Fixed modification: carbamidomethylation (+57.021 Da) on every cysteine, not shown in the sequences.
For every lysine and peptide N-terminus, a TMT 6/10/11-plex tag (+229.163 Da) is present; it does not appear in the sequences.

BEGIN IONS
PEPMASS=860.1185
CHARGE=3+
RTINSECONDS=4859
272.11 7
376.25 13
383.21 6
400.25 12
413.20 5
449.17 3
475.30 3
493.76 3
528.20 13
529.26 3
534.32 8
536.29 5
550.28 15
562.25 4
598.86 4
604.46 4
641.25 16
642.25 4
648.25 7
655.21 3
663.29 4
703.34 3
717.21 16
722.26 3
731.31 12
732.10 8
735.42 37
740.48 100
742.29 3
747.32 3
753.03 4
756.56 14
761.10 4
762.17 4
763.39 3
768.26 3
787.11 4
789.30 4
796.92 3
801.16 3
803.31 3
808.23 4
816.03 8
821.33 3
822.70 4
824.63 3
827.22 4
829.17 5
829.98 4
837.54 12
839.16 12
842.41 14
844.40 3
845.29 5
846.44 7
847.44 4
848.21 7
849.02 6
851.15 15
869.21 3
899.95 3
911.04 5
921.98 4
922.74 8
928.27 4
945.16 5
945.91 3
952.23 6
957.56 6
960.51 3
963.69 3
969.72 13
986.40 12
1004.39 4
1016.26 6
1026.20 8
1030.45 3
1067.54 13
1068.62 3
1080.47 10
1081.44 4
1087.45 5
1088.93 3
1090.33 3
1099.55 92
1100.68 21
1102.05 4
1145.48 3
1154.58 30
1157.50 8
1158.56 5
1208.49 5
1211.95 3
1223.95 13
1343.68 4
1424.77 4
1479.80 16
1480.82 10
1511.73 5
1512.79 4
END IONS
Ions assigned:
272.11,y(2) +PR
400.25,y(3) +Q
528.20,y(4) +Q
641.25,y(5) +L
1067.54,y(9)
534.32,y(9)++
1154.58,y(10) +S
1479.80,y(13) +PLD
796.92,y(14)++ +I
922.74,y(17)++ +PPG
648.25,b(3) +TMW
735.42,b(4) +S
986.40,b(7) +PPG
1099.55,b(8) +I
550.28,b(8)++
1424.77,b(11) +PLD
1511.73,b(12) +S
756.56,b(12)++
969.72,b(16)++
731.31,y(13)-H2O++
717.21,b(4)-H2O
740.48,y(6) or y(13)++
529.26,y(4) M+1
642.25,y(5) M+1
1068.62,y(9) M+1
1100.68,b(8) M+1
1480.82,y(13) M+1
1512.79,b(12) M+1
Interpretation: TMWSPPGIPLDSPTEVLQQPR [90%]
PTMs: only the fixed ones
Molecular formula: C113[13C]4H185N28[15N]O34S
Share of listed intensity explained: 58%
Bond coverage: 10 of 20
Source protein: Cell adhesion molecule-related/down-regulated by oncogenes (CDON, Q4KMG0)
Taxon: Homo sapiens
Neutral mass: 2577.334 Da

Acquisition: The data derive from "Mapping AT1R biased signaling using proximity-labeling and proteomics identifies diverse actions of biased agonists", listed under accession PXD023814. Source organism: Homo sapiens. Conditions of this sample: material: cells (streptavidin-enriched proximity-labeled proteins); genotype: doxycycline-inducible AT1R-APEX overexpression; extract: biotin-streptavidin enrichment; method: TMT multiplexed labeling, Orbitrap. The peptides come from proteins digested with trypsin. Fragmentation = CID. Fragment tolerance: 0.5 m/z.